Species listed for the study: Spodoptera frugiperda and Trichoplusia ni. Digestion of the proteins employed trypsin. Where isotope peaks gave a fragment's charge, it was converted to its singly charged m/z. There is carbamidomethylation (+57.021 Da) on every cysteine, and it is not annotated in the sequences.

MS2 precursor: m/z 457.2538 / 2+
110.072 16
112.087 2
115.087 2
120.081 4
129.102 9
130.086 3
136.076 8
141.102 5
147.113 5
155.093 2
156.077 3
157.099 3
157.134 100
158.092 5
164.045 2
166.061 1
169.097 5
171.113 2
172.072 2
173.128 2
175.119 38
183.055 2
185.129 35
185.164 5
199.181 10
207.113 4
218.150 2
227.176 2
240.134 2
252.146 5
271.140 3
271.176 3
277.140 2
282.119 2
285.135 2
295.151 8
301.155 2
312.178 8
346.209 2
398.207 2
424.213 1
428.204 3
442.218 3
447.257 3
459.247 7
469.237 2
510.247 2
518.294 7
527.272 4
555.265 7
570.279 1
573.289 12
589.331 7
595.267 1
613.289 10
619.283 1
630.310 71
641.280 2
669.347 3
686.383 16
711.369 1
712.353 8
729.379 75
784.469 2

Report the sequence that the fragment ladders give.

The precursor at m/z 457.2538, charge 2+, has a neutral mass of 912.493 Da.

The y-ion series, read from the C-terminus, with a start of 19.018 (water plus a proton):
y1 175.119: +156.101 = R
y2 312.178: +137.059 = H
y3 459.247: +147.069 = F
y4 573.289: +114.042 = N
y5 630.310: +57.021 = G
y6 729.379: +99.069 = V
Delta mass, final y ion to intact peptide (MH+): 184.12 = possibly A + L/I

Partial sequence: [gap 184.12]VGNFHR.

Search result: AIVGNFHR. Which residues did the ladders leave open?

Gap 184.12 -> AI (184.121)
Whole peptide: calculated 912.493 Da, measured 912.493.

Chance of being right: 99%
Annotation: 110.072 Imm-H, 112.087 Imm-R-NH3, 120.081 Imm-F, 129.102 VG-CO internal, 157.099 VG internal, 157.134 a2, 158.092 y1-NH3, 172.072 GN internal, 175.119 y1, 185.129 b2, 271.140 VGN internal, 285.135 FH internal, 295.151 y2-NH3, 312.178 y2, 442.218 y3-NH3, 459.247 y3, 573.289 y4, 613.289 y5-NH3, 630.310 y5, 712.353 y6-NH3, 729.379 y6